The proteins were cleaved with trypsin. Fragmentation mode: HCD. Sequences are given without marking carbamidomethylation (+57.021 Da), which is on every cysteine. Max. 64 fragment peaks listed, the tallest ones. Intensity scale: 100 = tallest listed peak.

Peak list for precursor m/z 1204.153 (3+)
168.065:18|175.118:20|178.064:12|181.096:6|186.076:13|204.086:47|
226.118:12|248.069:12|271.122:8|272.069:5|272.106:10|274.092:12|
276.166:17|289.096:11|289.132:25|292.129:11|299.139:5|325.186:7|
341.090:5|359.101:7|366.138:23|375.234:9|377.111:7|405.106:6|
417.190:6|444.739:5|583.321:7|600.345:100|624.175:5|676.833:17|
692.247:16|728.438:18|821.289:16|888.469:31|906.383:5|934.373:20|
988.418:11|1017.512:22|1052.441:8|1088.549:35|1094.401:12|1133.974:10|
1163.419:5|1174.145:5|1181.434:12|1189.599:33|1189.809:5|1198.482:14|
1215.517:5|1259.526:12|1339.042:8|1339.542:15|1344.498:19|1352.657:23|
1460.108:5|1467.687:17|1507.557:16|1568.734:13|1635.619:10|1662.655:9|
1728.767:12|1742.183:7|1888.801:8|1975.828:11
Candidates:
#1 KCQCDELCSYYQSCCTDYTAECKPQVTR (prob. 99%)
Chemical formula: C145H224N42O54S6; Calculated monoisotopic mass: 3609.4397 Da; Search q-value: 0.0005; Stretches of unproven order: K1-C2, C4-D5, P24-Q25
Ions assigned: 600.35 y5 | 1088.55 y9 | 1189.60 y10 | 888.47 y7 | 289.13 b2 | 1352.66 y11 | 1017.51 y8 | 934.37 b7 | 175.12 y1 | 1344.50 b10 | 728.44 y6 | 676.83 y11++ | 276.17 y2 | 1467.69 y12 | 692.25 b5 | 1507.56 b11 | 821.29 b6 | 1339.54 y21++ 13C | 1198.48 prec-NH3+++ | 1568.73 y13 | 226.12 internal-PQ | 1094.40 b8 | 1181.43 b9 | 1728.77 y14 | 248.07 internal-CS | 292.13 internal-YQ | 289.10 internal-CQ | 1975.83 y16 | 988.42 y16++ | 272.11 b2-NH3 | 1133.97 y18++ | 1635.62 b12 | 375.23 y3 | 1052.44 y17++ | 271.12 b2-H2O | 1339.04 y21++ | 1888.80 y15 | 325.19 internal-PQV | 583.32 y5-NH3 | 359.10 internal-CTD-H2O | 377.11 internal-CTD | 405.11 internal-CDE | 417.19 b3 | 906.38 a7 | 444.74 y7++ | 1460.11 y23++ | 1215.52 y19++ | 1163.42 b9-H2O